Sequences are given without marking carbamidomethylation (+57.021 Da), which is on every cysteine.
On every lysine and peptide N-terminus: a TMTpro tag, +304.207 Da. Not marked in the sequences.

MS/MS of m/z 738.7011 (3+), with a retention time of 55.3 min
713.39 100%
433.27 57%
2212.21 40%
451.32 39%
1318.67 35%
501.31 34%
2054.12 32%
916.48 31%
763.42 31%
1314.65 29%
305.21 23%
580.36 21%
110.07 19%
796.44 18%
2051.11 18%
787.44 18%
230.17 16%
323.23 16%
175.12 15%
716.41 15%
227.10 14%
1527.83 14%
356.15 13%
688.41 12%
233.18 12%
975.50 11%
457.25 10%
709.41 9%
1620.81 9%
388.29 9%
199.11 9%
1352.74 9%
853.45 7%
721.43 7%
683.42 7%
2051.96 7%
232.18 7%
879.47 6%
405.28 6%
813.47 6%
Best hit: QPWAEPEEM(+15.99)SEEK (high)
Chemical formula: C84[13C]14H150N18[15N]4O33S
Calculated mass: 2213.0807 Da
Error: +0.3 ppm
Organism: Rattus norvegicus
Stretches of unproven order: P2-W3, P6-M9
Annotated peaks: 433.27 -> b1+, 451.32 -> y1+, 916.48 -> b5+, 305.21 -> cleaved tag, 580.36 -> y2+, 796.44 -> y4+, 787.44 -> b4+, 716.41 -> b3+, 356.15 -> internal EPE, 688.41 -> a3+, 709.41 -> y3+, 879.47 -> y5-CH4SO+, 405.28 -> a1+

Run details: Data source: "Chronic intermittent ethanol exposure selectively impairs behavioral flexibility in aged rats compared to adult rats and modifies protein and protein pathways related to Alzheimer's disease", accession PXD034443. Organism of origin: Rattus norvegicus. Recorded for this sample: material: hippocampus; time: aged (70 weeks old at start); tmt mix: ethanol gavage and water gavage rats; fraction: 14. Digestion of the proteins employed trypsin. Instrument for these spectra: Q Exactive HF.